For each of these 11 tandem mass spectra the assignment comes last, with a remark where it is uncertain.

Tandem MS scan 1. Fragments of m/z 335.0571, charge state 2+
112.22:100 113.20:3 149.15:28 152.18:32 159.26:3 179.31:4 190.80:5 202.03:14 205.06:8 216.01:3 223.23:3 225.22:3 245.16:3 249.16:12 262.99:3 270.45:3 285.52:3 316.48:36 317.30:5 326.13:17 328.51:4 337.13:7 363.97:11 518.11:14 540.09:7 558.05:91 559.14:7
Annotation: nothing assigned
Peptide call: not identified
Observed mass: 668.100 Da

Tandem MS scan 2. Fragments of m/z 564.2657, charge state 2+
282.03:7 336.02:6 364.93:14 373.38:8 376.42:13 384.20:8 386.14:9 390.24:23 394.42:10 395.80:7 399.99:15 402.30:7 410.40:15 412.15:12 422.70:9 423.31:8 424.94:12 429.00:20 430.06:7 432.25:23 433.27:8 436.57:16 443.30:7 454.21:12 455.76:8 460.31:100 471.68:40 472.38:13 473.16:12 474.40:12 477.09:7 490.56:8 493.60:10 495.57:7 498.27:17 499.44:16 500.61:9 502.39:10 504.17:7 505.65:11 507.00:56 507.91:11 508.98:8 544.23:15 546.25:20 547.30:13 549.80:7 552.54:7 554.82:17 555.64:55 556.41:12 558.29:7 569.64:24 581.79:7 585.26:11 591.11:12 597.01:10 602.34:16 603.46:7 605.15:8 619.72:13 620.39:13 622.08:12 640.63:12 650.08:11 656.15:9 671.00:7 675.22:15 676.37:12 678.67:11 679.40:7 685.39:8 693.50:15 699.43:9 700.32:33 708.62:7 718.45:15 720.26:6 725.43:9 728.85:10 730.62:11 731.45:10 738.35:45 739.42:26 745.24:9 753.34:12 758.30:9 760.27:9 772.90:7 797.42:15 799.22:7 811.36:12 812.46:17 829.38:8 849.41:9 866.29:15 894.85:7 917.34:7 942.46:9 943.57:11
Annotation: 390.24 [b3], 429.00 [y3], 507.00 [y8++], 555.64 [p-H2O++], 699.43 [b6], 720.26 [y6-H2O], 738.35 [y6], 739.42 [y6 M+1], 866.29 [y7]
Peptide call: NFQPLVSS[+79.9663]R, probability 35%; else NFQPLVS[+79.9663]SR, probability 35%
Same sequence; the site is what is uncertain.
Observed mass: 1126.517 Da

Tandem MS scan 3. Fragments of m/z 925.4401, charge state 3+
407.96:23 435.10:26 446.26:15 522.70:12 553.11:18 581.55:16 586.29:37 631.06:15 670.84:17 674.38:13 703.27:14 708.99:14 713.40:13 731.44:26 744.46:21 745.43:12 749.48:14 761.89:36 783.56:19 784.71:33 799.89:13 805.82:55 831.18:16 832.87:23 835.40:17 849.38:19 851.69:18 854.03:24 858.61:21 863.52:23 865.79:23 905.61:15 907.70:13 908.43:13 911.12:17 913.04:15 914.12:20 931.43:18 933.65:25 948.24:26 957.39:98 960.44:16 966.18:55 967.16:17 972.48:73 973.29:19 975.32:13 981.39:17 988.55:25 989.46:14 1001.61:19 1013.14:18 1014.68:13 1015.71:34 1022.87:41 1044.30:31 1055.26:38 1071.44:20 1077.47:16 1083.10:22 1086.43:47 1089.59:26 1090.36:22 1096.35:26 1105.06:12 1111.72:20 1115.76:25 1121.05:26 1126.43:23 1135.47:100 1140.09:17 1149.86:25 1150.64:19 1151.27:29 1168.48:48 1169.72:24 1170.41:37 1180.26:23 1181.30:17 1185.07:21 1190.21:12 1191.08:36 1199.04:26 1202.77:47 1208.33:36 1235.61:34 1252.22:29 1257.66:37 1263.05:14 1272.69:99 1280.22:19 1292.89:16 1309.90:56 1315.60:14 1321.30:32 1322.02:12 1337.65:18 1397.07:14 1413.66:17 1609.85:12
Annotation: 708.99 [y11++], 831.18 [b7], 865.79 [b16++], 931.43 [y6], 966.18 [b18-H3PO4++], 972.48 [y16++], 1015.71 [y17++ or b18++], 1044.30 [y7], 1309.90 [y22++], 1315.60 [y10]
Peptide call: RS[+79.9663]LPLPSSDASS[+79.9663]TLASLWDLRWR, probability 10%; else RSLPLPS[+79.9663]SDASS[+79.9663]TLASLWDLRWR, probability 5%; else RS[+79.9663]LPLPSSDAS[+79.9663]STLASLWDLRWR, probability 5%; else RS[+79.9663]LPLPS[+79.9663]SDASSTLASLWDLRWR, probability 5%
Same sequence; the site is what is uncertain.
Observed mass: 2773.298 Da

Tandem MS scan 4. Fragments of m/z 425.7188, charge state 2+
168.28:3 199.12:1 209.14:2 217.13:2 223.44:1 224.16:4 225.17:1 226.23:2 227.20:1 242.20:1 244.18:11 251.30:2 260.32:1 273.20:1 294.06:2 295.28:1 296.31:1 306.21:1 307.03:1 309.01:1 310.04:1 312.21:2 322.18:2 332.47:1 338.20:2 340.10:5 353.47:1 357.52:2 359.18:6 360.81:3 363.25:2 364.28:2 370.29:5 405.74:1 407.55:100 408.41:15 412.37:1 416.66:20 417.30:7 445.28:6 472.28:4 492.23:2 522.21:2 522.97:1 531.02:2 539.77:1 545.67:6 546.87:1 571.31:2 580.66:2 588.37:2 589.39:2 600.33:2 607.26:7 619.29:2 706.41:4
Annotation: 244.18 [y2], 359.18 [y3], 416.66 [p-H2O++], 472.28 [y4], 607.26 [b6], 619.29 [y5], 706.41 [y6]
Peptide call: GSSFLDPK, probability 85%
Bonds covered: 5 of 7 | Observed mass: 849.423 Da | Order not shown by the fragments: G1-S2, P7-K8

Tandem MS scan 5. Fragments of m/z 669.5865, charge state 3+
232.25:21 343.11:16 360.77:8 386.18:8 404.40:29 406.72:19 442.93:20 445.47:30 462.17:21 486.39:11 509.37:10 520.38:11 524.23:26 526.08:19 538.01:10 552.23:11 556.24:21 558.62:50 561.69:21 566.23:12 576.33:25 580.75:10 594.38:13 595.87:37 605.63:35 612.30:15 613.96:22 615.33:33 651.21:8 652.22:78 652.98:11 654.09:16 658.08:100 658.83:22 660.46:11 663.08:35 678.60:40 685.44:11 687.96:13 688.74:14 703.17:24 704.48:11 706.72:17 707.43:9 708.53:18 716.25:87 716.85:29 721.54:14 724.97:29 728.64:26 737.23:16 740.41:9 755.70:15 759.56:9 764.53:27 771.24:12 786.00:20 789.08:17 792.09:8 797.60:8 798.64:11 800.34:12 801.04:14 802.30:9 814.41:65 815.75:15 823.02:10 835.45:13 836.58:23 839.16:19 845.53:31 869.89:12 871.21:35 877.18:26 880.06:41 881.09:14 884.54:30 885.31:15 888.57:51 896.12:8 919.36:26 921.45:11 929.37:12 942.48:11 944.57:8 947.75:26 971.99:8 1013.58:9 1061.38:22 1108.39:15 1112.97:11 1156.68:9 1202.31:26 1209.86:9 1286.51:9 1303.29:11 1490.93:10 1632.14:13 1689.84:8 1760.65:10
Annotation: 232.25 [y2], 386.18 [y4-H2O], 404.40 [y4], 566.23 [b10++], 576.33 [y6], 615.33 [y7-H2O], 652.22 [b12++], 658.08 [y14++], 678.60 [b13-H2O++], 687.96 [b13++], 704.48 [y8], 707.43 [b14-H2O++], 716.25 [b14++], 789.08 [b17-H3PO4++], 802.30 [b16++], 888.57 [b18++], 971.99 [b8-NH3], 1202.31 [b11], 1303.29 [b12]
Peptide call: QDS[+79.9663]PQGS[+79.9663]EAAATAGGDATGR, probability 50%; else QDS[+79.9663]PQGSEAAAT[+79.9663]AGGDATGR, probability 20%; else QDSPQGS[+79.9663]EAAAT[+79.9663]AGGDATGR, probability 15%
Same sequence; the site is what is uncertain.
Observed mass: 2005.738 Da

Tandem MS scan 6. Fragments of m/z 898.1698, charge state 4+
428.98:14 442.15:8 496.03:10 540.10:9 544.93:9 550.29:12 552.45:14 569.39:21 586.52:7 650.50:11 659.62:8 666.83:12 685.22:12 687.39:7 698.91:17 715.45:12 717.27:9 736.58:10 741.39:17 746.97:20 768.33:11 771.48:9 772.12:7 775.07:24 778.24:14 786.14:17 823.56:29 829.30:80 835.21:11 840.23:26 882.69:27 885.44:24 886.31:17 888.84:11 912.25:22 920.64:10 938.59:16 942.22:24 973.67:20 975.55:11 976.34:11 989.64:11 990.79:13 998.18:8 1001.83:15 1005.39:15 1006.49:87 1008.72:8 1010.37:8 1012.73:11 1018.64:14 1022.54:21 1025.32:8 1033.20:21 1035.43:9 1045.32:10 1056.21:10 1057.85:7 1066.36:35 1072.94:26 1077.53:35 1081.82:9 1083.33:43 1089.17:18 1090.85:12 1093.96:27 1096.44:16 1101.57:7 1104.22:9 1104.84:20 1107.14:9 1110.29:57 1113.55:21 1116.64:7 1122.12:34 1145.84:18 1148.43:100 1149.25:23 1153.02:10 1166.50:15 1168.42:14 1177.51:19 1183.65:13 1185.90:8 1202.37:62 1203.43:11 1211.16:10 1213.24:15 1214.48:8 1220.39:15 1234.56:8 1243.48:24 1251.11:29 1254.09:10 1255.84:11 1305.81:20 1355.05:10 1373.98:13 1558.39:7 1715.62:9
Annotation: nothing assigned
Peptide call: unidentified
Observed mass: 3588.650 Da

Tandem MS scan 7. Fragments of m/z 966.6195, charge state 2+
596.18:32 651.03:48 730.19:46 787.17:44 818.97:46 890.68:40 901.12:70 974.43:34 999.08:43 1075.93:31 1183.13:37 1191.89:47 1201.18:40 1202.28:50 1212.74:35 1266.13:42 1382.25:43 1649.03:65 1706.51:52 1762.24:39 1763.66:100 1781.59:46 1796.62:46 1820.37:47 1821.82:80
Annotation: nothing assigned
Peptide call: none found
Observed mass: 1931.224 Da

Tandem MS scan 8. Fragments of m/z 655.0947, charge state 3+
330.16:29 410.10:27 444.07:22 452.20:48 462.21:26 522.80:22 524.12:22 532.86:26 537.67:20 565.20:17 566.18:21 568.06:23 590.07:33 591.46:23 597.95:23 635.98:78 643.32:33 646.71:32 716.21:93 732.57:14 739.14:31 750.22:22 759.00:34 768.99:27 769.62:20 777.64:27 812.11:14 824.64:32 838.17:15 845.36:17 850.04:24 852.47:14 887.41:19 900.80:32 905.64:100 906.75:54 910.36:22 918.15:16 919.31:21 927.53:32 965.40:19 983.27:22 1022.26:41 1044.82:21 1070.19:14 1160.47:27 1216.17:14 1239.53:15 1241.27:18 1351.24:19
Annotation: nothing assigned
Peptide call: unidentified
Observed mass: 1962.262 Da

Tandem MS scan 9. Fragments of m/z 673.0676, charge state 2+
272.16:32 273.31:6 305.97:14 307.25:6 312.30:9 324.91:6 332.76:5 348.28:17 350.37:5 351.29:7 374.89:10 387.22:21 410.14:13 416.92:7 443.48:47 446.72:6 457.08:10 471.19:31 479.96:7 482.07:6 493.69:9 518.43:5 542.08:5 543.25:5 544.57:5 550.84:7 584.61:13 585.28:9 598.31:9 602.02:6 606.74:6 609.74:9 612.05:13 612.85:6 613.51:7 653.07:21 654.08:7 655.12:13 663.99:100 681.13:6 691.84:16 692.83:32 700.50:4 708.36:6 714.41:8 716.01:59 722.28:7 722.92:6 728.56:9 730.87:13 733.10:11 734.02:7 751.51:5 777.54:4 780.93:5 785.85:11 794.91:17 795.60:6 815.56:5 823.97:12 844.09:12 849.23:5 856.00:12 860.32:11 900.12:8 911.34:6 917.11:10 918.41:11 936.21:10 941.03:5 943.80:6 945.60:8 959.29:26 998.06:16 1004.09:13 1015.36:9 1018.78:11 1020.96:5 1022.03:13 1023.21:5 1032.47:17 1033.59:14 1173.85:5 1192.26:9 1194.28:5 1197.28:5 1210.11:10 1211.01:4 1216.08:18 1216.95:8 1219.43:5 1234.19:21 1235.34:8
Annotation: nothing assigned
Peptide call: no reliable match
Observed mass: 1344.121 Da

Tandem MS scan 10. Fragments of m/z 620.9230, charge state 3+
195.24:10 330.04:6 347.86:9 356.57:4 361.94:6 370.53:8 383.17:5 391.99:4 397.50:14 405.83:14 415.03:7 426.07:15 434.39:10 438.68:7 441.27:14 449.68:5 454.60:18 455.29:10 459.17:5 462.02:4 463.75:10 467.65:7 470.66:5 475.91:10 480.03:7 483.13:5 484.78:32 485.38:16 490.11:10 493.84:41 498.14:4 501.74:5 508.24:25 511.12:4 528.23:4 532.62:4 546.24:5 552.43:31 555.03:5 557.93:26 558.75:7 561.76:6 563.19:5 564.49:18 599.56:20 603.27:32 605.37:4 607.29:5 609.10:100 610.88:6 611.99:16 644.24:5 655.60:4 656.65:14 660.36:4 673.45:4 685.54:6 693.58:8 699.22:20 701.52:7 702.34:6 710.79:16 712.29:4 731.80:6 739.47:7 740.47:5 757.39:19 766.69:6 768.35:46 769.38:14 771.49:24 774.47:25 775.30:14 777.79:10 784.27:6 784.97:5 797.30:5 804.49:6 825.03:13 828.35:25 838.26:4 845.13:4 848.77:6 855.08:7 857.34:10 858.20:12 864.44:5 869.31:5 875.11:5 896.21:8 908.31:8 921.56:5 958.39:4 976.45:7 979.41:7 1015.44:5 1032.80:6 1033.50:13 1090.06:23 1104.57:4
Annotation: nothing assigned
Peptide call: unknown
Observed mass: 1859.747 Da

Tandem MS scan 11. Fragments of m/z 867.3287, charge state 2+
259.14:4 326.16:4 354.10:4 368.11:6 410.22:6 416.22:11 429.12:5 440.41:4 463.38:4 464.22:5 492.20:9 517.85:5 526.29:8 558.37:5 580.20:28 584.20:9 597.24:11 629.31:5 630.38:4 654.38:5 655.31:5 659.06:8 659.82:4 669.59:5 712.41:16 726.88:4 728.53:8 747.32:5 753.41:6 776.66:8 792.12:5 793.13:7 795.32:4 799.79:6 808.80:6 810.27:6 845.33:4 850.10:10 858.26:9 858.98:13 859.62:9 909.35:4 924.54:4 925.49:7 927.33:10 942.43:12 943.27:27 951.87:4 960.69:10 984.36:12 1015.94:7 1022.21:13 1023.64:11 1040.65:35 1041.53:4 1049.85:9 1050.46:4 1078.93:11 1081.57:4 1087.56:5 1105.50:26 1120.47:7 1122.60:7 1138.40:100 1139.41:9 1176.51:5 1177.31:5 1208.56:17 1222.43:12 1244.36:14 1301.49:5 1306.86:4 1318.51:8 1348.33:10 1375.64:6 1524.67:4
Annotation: 526.29 [y4], 558.37 [b5], 629.31 [b6], 655.31 [y5], 712.41 [y6], 753.41 [y13++], 810.27 [y7-NH3], 858.26 [p-H2O++], 924.54 [y8-H2O], 942.43 [y8], 1087.56 [y9-H2O], 1105.50 [y9], 1176.51 [y10], 1208.56 [b11]
Peptide call: VEEAEAYDDGESS[+79.9663]PR, probability 75%; else VEEAEAYDDGES[+79.9663]SPR, probability 20%
Same sequence; the site is what is uncertain.
Observed mass: 1732.643 Da

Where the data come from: The sample was digested using trypsin. Instrument = LTQ Orbitrap. Low-resolution MS/MS; allow 0.5 m/z on fragment masses.